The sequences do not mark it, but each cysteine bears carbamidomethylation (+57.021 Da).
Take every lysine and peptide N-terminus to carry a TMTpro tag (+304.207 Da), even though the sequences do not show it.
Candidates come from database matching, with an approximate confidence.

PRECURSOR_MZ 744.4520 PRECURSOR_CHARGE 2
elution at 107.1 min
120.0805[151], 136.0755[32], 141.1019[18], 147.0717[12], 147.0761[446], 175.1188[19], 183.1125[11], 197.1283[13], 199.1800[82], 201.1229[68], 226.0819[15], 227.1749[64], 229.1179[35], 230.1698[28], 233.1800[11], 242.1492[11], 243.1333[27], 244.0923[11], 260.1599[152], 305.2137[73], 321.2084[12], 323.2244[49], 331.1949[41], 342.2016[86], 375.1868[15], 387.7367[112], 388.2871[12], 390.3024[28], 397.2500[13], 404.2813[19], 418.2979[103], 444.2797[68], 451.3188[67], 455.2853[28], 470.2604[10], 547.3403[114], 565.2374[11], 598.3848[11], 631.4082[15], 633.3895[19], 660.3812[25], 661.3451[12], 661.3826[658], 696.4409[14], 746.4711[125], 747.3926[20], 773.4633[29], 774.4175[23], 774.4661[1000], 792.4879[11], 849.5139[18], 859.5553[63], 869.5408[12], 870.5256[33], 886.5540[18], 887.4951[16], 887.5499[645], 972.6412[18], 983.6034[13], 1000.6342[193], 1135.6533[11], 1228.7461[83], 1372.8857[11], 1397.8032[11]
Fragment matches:
m/z 147.0761: y1
m/z 260.1599: y2
m/z 375.1868: y3
m/z 418.2979: b1
m/z 547.3403: b2
m/z 661.3826: b3
m/z 774.4661: b4
m/z 887.5499: b5
m/z 1000.6342: b6
m/z 1228.7461: b8
m/z 242.1492: y2-18
m/z 243.1333: y2-17
m/z 470.2604: y4-18
m/z 869.5408: b5-18
m/z 870.5256: b5-17
m/z 983.6034: b6-17
m/z 390.3024: a1
m/z 633.3895: a3
m/z 746.4711: a4
m/z 859.5553: a5
m/z 972.6412: a6
m/z 199.1800: internal LL-28
m/z 201.1229: internal LD-28
m/z 226.0819: internal EN-18
m/z 227.1749: internal LL
m/z 229.1179: internal LD
m/z 244.0923: internal EN
m/z 342.2016: internal LLD
m/z 455.2853: internal LLLD
m/z 305.2137: cleaved tag
Putative IDs: {"LENLLLLDLQ": "99%"}
Formula: C62[13C]7H119N13[15N]2O20; Calculated mass: 1486.8931 Da; Mass error: -2.5 ppm; Protein: Prolargin (PRELP, P51888); Location: 194-203; Measured neutral mass: 1486.889 Da; Cleavage: one end was not made by the enzyme

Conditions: Biological source: Homo sapiens. The digesting enzyme was trypsin. Run on Orbitrap Exploris 480, fragmented with HCD.